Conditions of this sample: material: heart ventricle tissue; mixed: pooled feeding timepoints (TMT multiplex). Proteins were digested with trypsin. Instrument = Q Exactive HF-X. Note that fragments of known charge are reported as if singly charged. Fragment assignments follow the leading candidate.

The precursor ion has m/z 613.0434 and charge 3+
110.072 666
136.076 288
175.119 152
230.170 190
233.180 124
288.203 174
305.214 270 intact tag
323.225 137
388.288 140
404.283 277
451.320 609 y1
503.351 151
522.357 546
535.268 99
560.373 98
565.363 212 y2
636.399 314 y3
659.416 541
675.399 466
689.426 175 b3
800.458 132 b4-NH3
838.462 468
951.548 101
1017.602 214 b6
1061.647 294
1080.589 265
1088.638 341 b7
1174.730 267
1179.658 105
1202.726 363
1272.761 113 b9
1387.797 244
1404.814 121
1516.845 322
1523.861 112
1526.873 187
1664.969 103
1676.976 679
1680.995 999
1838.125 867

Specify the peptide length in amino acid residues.
It has 11 residues.

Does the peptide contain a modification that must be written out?
Yes, the following: a TMTpro tag on the N-terminus and a TMTpro tag on K11.

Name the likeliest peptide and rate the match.
1. (+304.21)-IRDQLSAIANK(+304.21) (prob. 0.99)